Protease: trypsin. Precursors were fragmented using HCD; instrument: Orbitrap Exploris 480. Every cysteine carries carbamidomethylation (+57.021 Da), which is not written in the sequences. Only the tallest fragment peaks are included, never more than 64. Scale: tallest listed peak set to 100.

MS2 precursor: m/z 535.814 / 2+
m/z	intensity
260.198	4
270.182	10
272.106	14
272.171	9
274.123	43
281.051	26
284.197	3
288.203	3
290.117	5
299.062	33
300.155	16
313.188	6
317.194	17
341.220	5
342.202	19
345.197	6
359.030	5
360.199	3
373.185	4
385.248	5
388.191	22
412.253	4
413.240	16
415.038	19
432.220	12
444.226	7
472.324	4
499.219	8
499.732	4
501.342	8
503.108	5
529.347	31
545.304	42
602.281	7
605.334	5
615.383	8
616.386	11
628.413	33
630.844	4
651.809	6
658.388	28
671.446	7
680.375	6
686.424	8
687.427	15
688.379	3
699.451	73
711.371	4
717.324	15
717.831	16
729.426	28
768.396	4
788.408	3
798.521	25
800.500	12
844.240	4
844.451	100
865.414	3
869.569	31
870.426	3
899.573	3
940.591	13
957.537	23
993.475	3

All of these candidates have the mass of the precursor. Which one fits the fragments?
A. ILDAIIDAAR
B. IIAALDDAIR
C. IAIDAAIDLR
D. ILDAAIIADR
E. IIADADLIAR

A.

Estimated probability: 99%
Annotated peaks:
300.155	LDA internal
317.194	y3
342.202	b3
385.248	a4
413.240	b4
432.220	y4
545.304	y5
658.388	y6
729.426	y7
844.451	y8
957.537	y9